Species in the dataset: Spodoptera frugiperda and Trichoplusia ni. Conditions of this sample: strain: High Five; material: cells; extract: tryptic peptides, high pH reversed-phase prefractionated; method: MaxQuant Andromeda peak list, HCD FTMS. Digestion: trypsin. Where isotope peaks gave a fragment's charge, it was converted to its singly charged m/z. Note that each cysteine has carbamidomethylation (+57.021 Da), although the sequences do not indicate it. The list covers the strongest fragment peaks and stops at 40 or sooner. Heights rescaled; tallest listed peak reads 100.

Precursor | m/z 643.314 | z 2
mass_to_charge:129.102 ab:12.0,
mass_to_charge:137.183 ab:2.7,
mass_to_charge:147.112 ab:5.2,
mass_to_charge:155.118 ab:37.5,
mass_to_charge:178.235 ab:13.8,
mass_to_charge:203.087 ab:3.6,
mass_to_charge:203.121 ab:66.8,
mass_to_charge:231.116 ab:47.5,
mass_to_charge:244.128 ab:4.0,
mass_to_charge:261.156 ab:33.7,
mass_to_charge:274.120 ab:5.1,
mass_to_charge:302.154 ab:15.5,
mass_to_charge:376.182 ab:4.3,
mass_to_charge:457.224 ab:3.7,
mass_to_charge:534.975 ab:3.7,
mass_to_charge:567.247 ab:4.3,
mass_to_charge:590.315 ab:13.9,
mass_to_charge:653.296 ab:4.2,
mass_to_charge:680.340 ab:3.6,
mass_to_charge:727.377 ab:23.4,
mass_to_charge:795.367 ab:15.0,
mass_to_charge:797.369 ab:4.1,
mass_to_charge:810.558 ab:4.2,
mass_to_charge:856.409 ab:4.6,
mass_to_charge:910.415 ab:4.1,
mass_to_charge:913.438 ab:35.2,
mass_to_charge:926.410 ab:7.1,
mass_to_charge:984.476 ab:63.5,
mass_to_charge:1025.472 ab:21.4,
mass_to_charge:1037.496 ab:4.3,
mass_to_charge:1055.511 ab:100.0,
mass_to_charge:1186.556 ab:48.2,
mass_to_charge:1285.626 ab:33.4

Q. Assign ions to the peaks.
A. {"147.11": "y1", "261.16": "y2", "376.18": "y3", "590.32": "y5", "727.38": "y6", "856.41": "y7", "913.44": "y8", "457.22": "y8^2+", "984.48": "y9", "1055.51": "y10", "1186.56": "y11", "231.12": "b2", "302.15": "b3", "1025.47": "b10", "129.10": "y1-H2O", "244.13": "y2-NH3", "1037.50": "y10-H2O", "203.12": "a2", "1285.63": "parent", "274.12": "internal MAA"}

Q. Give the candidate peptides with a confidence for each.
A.
#1 VMAAGEHTIN(deam)NK (confidence 99%)

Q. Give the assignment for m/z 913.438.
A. The ion y8 accounts for m/z 913.438: the last 8 residues (GEHTINNK), charge 1+.

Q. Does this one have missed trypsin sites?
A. None.